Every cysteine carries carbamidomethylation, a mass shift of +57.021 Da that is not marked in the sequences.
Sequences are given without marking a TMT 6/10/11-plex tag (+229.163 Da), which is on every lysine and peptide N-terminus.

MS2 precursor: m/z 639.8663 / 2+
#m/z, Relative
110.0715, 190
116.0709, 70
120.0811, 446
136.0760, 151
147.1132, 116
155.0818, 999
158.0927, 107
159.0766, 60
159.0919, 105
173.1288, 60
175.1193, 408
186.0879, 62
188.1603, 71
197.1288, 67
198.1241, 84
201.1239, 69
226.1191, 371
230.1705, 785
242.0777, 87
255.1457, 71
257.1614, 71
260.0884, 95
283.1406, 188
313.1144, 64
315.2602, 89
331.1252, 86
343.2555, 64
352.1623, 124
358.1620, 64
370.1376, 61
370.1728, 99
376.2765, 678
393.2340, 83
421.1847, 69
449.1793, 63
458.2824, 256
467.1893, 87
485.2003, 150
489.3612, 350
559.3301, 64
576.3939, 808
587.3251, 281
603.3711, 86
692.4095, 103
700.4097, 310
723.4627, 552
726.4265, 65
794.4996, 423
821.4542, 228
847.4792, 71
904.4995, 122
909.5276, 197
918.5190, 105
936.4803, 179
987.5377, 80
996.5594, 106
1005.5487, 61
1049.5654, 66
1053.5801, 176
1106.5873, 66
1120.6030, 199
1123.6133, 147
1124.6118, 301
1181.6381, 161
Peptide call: IDEIFGTVR [confident, 99%]
PTMs: only the fixed ones; Calculated monoisotopic mass: 1277.7182 Da; Precursor error: -0.2 ppm; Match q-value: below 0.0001; Protein match: H/ACA ribonucleoprotein complex subunit 1 (Gar1, Q7KVQ0); Measured neutral mass: 1277.718 Da
Interpreted peaks: imm(F) at 120.0811, y1-NH3 at 158.0927, y1 at 175.1193, intact tag at 230.1705, y2-NH3 at 257.1614, a1 at 315.2602, b1 at 343.2555, internal DEI at 358.1620, b2 at 458.2824, a3 at 559.3301, b3 at 587.3251, y6 at 692.4095, b4 at 700.4097, y7 at 821.4542, b5 at 847.4792, b6 at 904.4995, y8 at 936.4803, b7-H2O at 987.5377, b7 at 1005.5487

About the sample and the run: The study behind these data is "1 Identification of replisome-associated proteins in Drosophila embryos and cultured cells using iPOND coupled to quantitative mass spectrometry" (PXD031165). The sample material stems from Drosophila melanogaster. Sample details: extract: iPOND streptavidin pull-down of EdU-labelled nascent chromatin; multiplexed conditions: EdU pulse and thymidine chase replicates. Enzymatic digestion was performed using trypsin. Fragmentation | HCD.